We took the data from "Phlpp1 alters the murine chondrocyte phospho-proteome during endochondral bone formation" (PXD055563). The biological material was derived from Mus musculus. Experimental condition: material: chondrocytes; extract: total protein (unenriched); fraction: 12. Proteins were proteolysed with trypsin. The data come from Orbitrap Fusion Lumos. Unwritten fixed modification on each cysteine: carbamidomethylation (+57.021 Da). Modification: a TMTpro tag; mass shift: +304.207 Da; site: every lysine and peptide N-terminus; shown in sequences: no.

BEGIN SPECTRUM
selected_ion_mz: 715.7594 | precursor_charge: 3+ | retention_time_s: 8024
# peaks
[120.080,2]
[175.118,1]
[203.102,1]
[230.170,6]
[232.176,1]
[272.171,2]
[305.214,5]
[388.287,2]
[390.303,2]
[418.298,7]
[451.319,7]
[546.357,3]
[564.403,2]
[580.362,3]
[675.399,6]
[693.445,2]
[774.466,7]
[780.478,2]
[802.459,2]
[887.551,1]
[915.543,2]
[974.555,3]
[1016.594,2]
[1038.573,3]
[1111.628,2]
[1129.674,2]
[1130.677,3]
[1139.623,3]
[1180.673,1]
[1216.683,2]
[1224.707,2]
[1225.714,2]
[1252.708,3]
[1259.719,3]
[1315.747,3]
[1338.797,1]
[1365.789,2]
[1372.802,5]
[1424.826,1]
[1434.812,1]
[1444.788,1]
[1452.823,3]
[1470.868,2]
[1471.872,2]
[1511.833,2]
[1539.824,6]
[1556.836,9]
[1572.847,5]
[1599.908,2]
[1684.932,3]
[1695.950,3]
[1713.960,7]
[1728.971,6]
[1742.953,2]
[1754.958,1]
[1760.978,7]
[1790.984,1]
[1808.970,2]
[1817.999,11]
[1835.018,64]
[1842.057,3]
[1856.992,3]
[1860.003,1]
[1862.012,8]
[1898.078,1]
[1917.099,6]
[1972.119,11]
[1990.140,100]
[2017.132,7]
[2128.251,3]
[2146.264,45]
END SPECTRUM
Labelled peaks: 451.32 is y1; 580.36 is y2; 693.45 is y3; 780.48 is y4; 1470.87 is y10; 1599.91 is y11; 418.30 is b1; 546.36 is b2; 675.40 is b3; 774.47 is b4; 887.55 is b5; 1038.57 is b6; 1139.62 is b7; 1252.71 is b8; 1365.79 is b9; 1452.82 is b10; 1434.81 is b10-H2O; 390.30 is a1; 1111.63 is a7; 1224.71 is a8; 1424.83 is a10; 305.21 is whole tag; 1225.71 is a8 M+1; 1471.87 is y10 M+1
Candidates, best first:
1. LQEVIETLLSLEK and a sodium ion in place of a proton (+21.982 Da), position not fixed by the fragments [40%]